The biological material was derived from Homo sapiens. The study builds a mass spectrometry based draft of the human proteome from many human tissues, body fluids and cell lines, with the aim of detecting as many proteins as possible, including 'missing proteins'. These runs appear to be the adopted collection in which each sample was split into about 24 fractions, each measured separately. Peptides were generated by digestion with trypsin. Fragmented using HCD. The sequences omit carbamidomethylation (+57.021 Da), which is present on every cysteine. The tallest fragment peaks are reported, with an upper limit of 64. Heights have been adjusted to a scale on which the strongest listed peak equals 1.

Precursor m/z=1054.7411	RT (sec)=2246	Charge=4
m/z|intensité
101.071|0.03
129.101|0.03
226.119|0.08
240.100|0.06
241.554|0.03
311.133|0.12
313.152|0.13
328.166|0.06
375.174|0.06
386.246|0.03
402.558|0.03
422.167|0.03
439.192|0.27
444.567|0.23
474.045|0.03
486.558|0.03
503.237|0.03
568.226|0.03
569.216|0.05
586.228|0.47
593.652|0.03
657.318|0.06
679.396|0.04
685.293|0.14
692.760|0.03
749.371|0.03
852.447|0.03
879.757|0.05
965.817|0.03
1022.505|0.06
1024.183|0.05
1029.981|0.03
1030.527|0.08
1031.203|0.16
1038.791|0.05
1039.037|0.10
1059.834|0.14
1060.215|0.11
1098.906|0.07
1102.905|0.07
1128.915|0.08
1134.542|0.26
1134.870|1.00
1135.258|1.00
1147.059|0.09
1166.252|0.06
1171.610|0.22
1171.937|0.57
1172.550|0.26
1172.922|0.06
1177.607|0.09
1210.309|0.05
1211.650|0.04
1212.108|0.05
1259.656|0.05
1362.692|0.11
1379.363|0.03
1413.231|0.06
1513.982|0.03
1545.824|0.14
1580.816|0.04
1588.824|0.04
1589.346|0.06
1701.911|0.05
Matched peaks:
ion	m/z
y27^3+	1059.834
y29^3+ +PQ	1134.870
b3 +QAQ	328.166
b20^2+	1039.037
b3-17	311.133
b4-17	439.192
b20-17^2+	1030.527
a1	101.071
PQS internal	313.152
Top hit: QAQQMVQPQSPVAVSQSKPGCYDN[Deamidated]GKHYQINQQWER [25%] or QAQQMVQPQSPVAVSQSKPGCYDNGKHYQINQQWER isolated at M+1 [5%]
Neutral mass: 4214.935 Da